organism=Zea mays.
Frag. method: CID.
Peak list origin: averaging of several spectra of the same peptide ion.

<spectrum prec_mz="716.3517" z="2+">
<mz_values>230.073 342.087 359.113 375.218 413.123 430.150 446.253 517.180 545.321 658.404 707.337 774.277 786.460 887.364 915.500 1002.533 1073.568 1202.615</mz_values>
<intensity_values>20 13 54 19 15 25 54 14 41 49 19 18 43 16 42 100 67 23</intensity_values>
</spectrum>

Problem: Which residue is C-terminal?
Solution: Lysine, K.

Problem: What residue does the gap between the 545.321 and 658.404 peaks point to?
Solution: They sit 113.083 apart, and that matches leucine or isoleucine (L/I) (residue mass 113.084).

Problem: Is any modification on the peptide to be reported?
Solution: Modifications to report: none.

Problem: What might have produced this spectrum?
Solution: NDEASEQLVADLK, very high, 99%

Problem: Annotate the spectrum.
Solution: y9 1002.53, y10 1073.57, y4 446.25, b3 359.11, y6 658.40, y7 786.46, y8 915.50, y5 545.32, b4 430.15, y11 1202.62, b2 230.07, parent-H2O^2 707.34, y3 375.22, b7 774.28, b8 887.36, b4-NH3 413.12, b5 517.18, b3-NH3 342.09

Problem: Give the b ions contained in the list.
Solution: b2, b3, b4, b5, b7 and b8.

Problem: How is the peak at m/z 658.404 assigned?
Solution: For m/z 658.404, the assignment is y6: the last 6 residues (LVADLK), charge 1+.

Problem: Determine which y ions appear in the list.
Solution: y3, y4, y5, y6, y7, y8, y9, y10 and y11.

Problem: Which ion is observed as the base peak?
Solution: Peak at m/z 1002.533, assigned y9: the last 9 residues (SEQLVADLK), charge 1+.